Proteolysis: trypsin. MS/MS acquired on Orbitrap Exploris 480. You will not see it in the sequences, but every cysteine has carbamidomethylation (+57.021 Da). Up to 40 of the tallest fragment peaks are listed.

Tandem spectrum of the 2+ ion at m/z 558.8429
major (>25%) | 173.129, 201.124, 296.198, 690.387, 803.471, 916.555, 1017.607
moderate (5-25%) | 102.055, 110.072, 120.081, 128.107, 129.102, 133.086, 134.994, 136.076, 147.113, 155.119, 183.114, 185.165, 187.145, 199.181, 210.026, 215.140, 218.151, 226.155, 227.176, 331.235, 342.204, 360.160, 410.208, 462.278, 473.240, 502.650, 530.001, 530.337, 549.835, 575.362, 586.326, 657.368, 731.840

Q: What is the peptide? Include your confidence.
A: VTLLDLMIAK - confident, 99%

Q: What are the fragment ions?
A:
mz,ion
129.102,y1-H2O
147.113,y1
173.129,a2
183.114,b2-H2O
187.145,TL-CO internal
199.181,LL-CO internal
201.124,b2
215.140,TL internal
218.151,y2
227.176,LL internal
296.198,b3-H2O
331.235,y3
342.204,LLD internal
360.160,DLM internal
462.278,y4
549.835,precursor-H2O++
575.362,y5
690.387,y6
803.471,y7
916.555,y8
1017.607,y9

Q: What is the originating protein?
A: Ataxin-10 (ATXN10, Q9UBB4), residues 244 to 253.